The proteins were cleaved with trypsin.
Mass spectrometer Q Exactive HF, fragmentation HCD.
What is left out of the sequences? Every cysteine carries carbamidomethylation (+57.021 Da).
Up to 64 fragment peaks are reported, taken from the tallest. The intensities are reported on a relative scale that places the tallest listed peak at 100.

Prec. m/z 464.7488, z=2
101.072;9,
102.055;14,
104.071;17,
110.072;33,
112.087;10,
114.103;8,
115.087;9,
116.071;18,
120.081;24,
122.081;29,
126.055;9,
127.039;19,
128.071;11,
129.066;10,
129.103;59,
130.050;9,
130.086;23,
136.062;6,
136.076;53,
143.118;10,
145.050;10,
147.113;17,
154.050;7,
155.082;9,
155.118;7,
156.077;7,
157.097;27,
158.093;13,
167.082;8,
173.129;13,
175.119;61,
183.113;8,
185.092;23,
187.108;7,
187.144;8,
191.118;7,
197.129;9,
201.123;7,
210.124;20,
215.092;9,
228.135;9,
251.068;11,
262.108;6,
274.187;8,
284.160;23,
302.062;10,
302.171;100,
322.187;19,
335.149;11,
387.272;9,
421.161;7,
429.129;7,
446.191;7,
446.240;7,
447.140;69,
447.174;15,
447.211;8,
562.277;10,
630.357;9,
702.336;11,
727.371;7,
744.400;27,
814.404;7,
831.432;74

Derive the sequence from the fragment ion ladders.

Converting the precursor at m/z 464.7488 (2+) to neutral mass gives 927.483 Da.

y ions, from the C-terminus, starting at water plus a proton (19.018):
y1 175.119: +156.101 = R
y2 274.187: +99.068 = V
y3 387.272: +113.085 = L/I
y5 630.357: +243.085 = a gap consistent with D + Q, or E + N, or G + W
y6 744.400: +114.043 = N
y7 831.432: +87.032 = S
MH+ exceeds the last y ion by 97.06, corresponding to P

Putting the steps together: PSN[243.085]LVR. This is not a full sequence. L stands for leucine or isoleucine, which have the same mass.

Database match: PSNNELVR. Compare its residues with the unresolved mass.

Gap 243.085 -> NE (243.086)
Calculated mass 927.477 Da; observed 927.483 Da.

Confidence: 99%
Identified fragments: y1 at 175.119, y2 at 274.187, y3 at 387.272, y5 at 630.357, y6 at 744.400, y7 at 831.432, b2 at 185.092, y1-NH3 at 158.093, y6-NH3 at 727.371, y7-NH3 at 814.404, b2-H2O at 167.082, a2 at 157.097, Imm-E at 102.055, Imm-R-NH3 at 112.087